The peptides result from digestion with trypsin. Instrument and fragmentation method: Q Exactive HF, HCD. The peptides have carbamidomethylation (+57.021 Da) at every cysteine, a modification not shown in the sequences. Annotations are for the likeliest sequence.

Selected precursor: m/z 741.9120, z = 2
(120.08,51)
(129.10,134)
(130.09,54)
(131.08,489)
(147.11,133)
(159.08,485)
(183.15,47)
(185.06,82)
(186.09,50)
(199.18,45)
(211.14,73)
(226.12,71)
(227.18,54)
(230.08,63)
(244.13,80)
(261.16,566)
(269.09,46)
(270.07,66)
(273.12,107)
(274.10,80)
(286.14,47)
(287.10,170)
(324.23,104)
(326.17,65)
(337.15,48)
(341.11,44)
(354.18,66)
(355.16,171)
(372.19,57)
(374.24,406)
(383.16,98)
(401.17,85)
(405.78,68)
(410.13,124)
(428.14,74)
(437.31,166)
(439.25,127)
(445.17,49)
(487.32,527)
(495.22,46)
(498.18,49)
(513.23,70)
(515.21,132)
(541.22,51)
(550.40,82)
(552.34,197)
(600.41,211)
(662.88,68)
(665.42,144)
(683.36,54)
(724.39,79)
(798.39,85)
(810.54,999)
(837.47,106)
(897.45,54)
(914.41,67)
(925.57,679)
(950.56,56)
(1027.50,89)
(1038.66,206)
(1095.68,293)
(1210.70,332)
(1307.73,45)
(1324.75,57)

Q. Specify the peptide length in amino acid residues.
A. Length: 14 residues.

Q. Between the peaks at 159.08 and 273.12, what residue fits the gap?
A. The gap amounts to 114.04; the matching residue is asparagine (N) at residue mass 114.04.

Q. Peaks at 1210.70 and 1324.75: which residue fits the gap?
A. It works out to 114.05, which fits asparagine (N) (residue mass 114.04).

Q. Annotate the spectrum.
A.
| m/z | ion |
|---|---|
| 810.54 | y7 |
| 925.57 | y8 |
| 261.16 | y2 |
| 487.32 | y4 |
| 131.08 | a2 |
| 159.08 | b2 |
| 374.24 | y3 |
| 1210.70 | y11 |
| 1095.68 | y10 |
| 600.41 | y5 |
| 1038.66 | y9 |
| 287.10 | int. NN[+0.9840]G |
| 437.31 | int. PLLL |
| 129.10 | y1-H2O |
| 147.11 | y1 |
| 439.25 | int. IDPL |
| 273.12 | b3 |
| 324.23 | int. PLL |
| 401.17 | int. N[+0.9840]GID |
| 550.40 | int. PLLLI |
| 244.13 | y2-NH3 |
| 428.14 | b5-NH3 |
| 211.14 | int. PL |
| 662.88 | y12²⁺ |
| 405.78 | y7²⁺ |
| 326.17 | int. IDP |
| 230.08 | int. NN[+0.9840] |
| 1324.75 | y12 |
| 227.18 | int. LL |
| 130.09 | y1-NH3 |
| 541.22 | b6-NH3 |
| 186.09 | int. AN |
| 445.17 | b5 |
| 183.15 | int. PL-CO |
| 286.14 | int. N[+0.9840]GI |
| 199.18 | int. LL-CO |
| 1307.73 | y12-NH3 |

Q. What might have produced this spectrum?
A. SANN[+0.9840]GIDPLLLINK
Match confidence: 0.98
Other candidates: none close

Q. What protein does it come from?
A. Valine--tRNA ligase (valS, Q55522), residues 543 to 556.

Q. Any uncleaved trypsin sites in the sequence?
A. Zero.

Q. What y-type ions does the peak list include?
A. y1, y2, y3, y4, y5, y7, y8, y9, y10, y11 and y12.

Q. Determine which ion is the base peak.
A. Peak m/z 810.54 -> y7: the last 7 residues (PLLLINK), charge 1+.